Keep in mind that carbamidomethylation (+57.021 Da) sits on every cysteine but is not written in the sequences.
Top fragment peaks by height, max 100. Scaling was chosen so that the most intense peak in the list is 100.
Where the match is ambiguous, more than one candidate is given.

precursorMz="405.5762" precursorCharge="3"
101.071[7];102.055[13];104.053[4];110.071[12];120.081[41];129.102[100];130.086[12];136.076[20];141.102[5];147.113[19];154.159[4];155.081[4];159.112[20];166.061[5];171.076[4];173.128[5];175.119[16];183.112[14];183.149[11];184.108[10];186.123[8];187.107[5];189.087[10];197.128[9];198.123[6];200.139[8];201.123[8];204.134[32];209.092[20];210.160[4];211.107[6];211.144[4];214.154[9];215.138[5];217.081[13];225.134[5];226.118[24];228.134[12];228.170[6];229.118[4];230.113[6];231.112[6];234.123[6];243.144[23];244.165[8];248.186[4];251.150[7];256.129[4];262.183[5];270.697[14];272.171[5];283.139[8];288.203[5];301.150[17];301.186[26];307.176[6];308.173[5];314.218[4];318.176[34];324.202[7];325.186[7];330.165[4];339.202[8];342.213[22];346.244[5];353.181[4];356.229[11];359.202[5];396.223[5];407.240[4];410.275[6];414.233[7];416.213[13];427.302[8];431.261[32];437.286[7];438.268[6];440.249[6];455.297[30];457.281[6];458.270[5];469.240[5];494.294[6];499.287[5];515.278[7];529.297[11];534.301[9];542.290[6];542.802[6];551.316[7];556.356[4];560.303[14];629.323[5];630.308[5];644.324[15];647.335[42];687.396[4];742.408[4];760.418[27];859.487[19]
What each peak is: 147.11 [y1], 204.13 [y2], 318.18 [y3], 431.26 [y4], 560.30 [y5], 647.34 [y6], 760.42 [y7], 859.49 [y8], 494.29 [y9^2], 551.32 [y10^2], 228.13 [b2], 356.23 [b3], 455.30 [b4], 129.10 [y1-H2O], 130.09 [y1-NH3], 186.12 [y2-H2O], 187.11 [y2-NH3], 301.15 [y3-NH3], 414.23 [y4-NH3], 542.29 [y5-H2O], 629.32 [y6-H2O], 630.31 [y6-NH3], 742.41 [y7-H2O], 542.80 [y10-NH3^2], 211.11 [b2-NH3], 339.20 [b3-NH3], 437.29 [b4-H2O], 438.27 [b4-NH3], 200.14 [a2], 427.30 [a4], 330.17 [int(ISE)], 342.21 [int(NKV)], 102.06 [imm(E)]
Candidate: LNKVISELNGK (prob. 0.99)
Formula: C53H95N15O17; Monoisotopic mass: 1213.7030 Da; Precursor mass error: +3.1 ppm; Intensity explained: 48%; Bond coverage: 10 of 10; Source protein: Large ribosomal subunit protein P2 (RPLP2, P05387); Protein's organism: Homo sapiens; Observed mass: 1213.707 Da; Order not fixed by the main ion series: none
Probably co-isolated: KVTQLDLDGPK [z=3] - 228.17 [b2], 244.17 [y2], 301.19 [y3], 416.21 [y4], 529.30 [y5], 644.32 [y6]

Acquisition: Species: Homo sapiens. Sample details: method: strong cation exchange fractionation; extract: strong cation exchange peptide fraction; fraction: SCX fraction 5. Proteins were cut into peptides with trypsin. Fragmentation type: HCD.